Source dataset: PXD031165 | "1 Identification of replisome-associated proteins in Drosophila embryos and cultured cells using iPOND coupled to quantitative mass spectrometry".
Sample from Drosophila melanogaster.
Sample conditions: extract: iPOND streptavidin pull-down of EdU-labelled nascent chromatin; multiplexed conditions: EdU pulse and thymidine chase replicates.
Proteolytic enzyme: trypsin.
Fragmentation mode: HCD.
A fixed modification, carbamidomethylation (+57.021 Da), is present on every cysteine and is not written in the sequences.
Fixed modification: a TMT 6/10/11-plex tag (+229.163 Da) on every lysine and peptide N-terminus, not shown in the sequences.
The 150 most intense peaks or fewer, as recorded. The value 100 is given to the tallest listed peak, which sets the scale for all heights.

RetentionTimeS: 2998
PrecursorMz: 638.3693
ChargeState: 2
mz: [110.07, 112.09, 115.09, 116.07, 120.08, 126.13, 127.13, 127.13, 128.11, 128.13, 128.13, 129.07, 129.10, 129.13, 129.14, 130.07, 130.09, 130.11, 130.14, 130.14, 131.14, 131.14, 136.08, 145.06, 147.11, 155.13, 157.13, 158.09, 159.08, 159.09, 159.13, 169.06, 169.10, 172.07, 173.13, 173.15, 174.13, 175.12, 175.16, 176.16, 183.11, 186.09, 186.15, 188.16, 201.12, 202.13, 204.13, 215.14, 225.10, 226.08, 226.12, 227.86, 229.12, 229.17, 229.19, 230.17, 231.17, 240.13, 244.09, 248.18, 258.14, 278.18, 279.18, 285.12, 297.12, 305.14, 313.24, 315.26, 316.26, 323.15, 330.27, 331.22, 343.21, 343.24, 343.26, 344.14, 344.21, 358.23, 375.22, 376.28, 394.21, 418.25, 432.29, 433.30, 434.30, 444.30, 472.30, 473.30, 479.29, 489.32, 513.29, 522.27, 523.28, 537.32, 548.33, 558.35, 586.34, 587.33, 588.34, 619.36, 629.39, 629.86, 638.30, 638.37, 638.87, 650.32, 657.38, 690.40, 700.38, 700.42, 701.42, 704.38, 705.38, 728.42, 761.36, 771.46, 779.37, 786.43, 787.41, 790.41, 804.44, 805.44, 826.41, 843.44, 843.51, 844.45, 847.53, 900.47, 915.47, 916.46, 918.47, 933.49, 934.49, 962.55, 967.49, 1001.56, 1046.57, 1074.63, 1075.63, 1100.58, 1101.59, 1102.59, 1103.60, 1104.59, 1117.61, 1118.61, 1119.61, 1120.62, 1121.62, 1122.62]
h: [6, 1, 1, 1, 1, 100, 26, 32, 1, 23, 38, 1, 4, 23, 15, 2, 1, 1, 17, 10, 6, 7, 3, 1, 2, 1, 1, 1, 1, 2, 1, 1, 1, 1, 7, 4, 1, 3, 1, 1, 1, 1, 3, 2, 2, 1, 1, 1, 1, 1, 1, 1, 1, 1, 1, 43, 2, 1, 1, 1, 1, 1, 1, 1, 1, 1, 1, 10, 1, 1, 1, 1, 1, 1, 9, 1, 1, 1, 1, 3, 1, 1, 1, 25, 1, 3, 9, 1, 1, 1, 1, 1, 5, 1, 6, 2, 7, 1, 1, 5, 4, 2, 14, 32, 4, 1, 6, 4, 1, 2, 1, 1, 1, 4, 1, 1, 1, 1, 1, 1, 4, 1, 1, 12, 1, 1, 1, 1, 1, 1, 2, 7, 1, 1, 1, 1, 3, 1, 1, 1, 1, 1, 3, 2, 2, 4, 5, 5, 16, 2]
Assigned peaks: 126.13 -> reporter, 127.13 -> reporter, 127.13 -> reporter, 128.13 -> reporter, 128.13 -> reporter, 129.13 -> reporter, 129.14 -> reporter, 130.14 -> reporter, 130.14 -> reporter, 131.14 -> reporter, 131.14 -> reporter, 158.09 -> internal-NA-CO, 186.09 -> internal-NA, 226.08 -> internal-EN-H2O, 230.17 -> intact tag, 231.17 -> intact tag isotope, 244.09 -> internal-EN, 315.26 -> a(1), 316.26 -> a(1) isotope, 343.26 -> b(1), 376.28 -> y(1), 433.30 -> y(2), 434.30 -> y(2) isotope, 444.30 -> a(2), 472.30 -> b(2), 473.30 -> b(2) isotope, 548.33 -> y(3), 558.35 -> a(3), 586.34 -> b(3), 619.36 -> y(4), 629.39 -> a(4), 629.86 -> p-NH3++, 638.37 -> p++, 638.87 -> p++ isotope, 657.38 -> b(4), 690.40 -> y(5), 700.42 -> a(5), 701.42 -> a(5) isotope, 728.42 -> b(5), 786.43 -> y(6)-H2O, 787.41 -> y(6)-NH3, 804.44 -> y(6), 805.44 -> y(6) isotope, 826.41 -> b(6)-NH3, 843.44 -> b(6), 844.45 -> b(6) isotope, 900.47 -> b(7), 915.47 -> y(7)-H2O, 916.46 -> y(7)-NH3, 933.49 -> y(7), 934.49 -> y(7) isotope
Assignment: IENAADGK
Estimated probability: 0.50
Next best: LENAADGK, probability 0.50
Measured neutral mass: 1274.724 Da